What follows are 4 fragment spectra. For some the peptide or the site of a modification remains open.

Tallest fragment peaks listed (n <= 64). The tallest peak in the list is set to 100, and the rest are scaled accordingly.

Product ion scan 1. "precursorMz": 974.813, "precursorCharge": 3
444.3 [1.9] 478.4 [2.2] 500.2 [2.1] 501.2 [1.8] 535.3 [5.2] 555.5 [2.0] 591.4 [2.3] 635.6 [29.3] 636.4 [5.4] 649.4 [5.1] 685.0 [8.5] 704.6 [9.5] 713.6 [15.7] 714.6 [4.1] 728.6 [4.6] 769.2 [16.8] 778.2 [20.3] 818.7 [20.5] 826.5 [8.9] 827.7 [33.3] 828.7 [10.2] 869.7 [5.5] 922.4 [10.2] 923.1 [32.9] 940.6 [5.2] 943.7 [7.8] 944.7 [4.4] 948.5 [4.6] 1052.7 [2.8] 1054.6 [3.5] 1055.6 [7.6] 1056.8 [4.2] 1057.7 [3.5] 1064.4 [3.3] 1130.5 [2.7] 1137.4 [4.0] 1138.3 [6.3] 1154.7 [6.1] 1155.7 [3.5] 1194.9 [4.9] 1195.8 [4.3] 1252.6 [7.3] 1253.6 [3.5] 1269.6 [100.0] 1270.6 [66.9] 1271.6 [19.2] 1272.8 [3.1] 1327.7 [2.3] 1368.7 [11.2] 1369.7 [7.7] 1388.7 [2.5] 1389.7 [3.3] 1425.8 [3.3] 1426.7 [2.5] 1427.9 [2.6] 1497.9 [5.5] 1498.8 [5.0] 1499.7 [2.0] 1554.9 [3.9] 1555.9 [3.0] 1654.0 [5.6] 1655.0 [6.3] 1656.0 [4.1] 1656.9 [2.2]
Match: no reliable match
Precursor neutral mass: 2921.417 Da

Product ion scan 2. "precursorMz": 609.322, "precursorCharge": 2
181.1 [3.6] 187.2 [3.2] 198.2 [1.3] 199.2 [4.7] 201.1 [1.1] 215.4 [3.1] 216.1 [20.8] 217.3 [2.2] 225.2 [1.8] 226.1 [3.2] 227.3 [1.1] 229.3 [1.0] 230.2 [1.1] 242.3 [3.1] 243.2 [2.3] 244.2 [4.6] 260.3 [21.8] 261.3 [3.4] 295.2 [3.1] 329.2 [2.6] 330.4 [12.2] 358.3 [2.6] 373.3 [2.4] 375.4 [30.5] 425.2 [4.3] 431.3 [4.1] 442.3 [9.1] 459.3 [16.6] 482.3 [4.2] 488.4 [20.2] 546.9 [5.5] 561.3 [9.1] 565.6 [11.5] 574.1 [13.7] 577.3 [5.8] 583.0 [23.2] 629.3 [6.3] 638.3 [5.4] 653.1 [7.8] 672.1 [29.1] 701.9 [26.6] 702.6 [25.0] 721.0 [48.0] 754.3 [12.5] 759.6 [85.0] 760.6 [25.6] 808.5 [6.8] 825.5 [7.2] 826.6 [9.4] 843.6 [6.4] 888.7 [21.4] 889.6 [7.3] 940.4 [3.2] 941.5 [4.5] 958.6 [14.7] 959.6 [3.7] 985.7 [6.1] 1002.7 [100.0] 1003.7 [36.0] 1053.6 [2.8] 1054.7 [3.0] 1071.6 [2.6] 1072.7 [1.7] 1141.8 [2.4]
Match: AEEESE[Methyl]RLLK (45%); AEEESER[Methyl]LLK (40%)
Localization is not certain.
Source protein: Asparagine synthetase [glutamine-hydrolyzing] (Asns, Q61024)
Precursor neutral mass: 1216.629 Da
Marked peaks, taking the likeliest candidate: 201.1 is b2 | 242.3 is y2-H2O | 260.3 is y2 | 330.4 is b3 | 373.3 is y3 | 431.3 is a4 | 442.3 is b4-NH3 | 459.3 is b4 | 574.1 is y9 2+ | 759.6 is y6 | 760.6 is y6 isotope | 888.7 is y7 | 889.6 is y7 isotope | 941.5 is b8-NH3 | 958.6 is b8 | 959.6 is b8 isotope | 1053.6 is b9-H2O | 1054.7 is b9-NH3 | 1071.6 is b9 | 1072.7 is b9 isotope

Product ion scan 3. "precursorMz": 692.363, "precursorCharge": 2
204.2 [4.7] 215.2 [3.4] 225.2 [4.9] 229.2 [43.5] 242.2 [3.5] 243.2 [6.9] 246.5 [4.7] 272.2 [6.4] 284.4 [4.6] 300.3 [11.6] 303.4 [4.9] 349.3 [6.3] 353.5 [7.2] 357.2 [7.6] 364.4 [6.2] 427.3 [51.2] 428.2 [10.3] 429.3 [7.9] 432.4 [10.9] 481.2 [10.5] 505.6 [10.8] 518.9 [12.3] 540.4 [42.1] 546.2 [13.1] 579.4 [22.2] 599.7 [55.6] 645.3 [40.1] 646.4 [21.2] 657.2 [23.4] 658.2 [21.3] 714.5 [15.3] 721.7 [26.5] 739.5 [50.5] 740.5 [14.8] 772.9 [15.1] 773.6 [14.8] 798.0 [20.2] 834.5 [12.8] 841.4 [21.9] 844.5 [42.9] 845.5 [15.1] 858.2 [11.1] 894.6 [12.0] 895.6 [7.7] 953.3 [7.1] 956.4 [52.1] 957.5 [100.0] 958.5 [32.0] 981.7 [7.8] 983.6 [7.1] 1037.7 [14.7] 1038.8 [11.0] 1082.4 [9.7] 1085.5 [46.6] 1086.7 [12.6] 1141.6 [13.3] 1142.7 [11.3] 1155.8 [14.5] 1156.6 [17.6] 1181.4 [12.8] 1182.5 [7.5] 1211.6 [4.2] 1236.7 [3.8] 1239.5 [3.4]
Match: C[Carbamidomethyl]LEE[Methyl]VQALPTPL (60%); C[Carbamidomethyl]LE[Methyl]EVQALPTPL (30%)
Localization is not certain.
Source protein: H/ACA ribonucleoprotein complex subunit 2 (Nhp2, Q9CRB2)
Precursor neutral mass: 1382.711 Da
Marked peaks, taking the likeliest candidate: 229.2 is y2 | 427.3 is y4 | 428.2 is y4 isotope | 540.4 is y5 | 546.2 is b4 | 645.3 is b5 | 646.4 is b5 isotope | 739.5 is y7 | 740.5 is y7 isotope | 844.5 is b7 | 845.5 is b7 isotope | 957.5 is b8 | 958.5 is b8 isotope | 981.7 is y9 | 1155.8 is b10

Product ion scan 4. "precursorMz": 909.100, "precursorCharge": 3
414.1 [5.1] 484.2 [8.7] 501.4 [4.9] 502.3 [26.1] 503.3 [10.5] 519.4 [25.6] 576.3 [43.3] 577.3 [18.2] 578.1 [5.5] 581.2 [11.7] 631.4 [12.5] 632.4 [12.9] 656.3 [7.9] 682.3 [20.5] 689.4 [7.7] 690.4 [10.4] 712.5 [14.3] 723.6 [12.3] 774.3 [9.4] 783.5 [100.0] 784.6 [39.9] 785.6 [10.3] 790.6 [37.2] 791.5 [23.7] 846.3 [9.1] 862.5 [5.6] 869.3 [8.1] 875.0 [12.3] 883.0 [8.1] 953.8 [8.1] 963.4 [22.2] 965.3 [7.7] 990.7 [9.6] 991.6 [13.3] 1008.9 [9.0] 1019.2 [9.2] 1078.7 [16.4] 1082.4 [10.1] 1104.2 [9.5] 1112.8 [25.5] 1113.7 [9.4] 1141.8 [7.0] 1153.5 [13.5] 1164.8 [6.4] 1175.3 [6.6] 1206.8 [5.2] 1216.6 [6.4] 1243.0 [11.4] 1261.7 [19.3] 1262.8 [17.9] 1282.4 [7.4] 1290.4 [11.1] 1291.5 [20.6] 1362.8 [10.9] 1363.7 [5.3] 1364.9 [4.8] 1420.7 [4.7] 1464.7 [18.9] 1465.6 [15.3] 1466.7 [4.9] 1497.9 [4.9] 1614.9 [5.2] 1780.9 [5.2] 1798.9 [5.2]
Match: APSVFPLAPC[Trioxidation]C[Carbamidomethyl]GDTPSSTVTLGC[Carbamidomethyl]LVK (35%)
Precursor neutral mass: 2724.278 Da
Marked peaks: 501.4 is y4-H2O | 502.3 is b5 | 503.3 is b5 isotope | 519.4 is y4 | 576.3 is y5 | 577.3 is y5 isotope | 631.4 is y12 2+ | 682.3 is b13 2+ or y13 2+ | 689.4 is y6 | 712.5 is b7 | 783.5 is b8 | 784.6 is b8 isotope | 790.6 is y7 | 791.5 is y7 isotope | 862.5 is b9-H2O | 990.7 is y9 | 1019.2 is b20 2+ | 1104.2 is b22 2+ | 1112.8 is y21 2+ | 1164.8 is y11 | 1261.7 is y12 | 1262.8 is y12 isotope | 1290.4 is b25 2+ | 1362.8 is y13 | 1464.7 is b14 | 1465.6 is b14 isotope

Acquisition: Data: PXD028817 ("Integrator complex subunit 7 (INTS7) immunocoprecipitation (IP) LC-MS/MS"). The specimen is from Mus musculus. Protein cleavage by trypsin. Instrument for these spectra: LTQ Orbitrap Velos. Expect fragment mass errors of up to 0.5 m/z.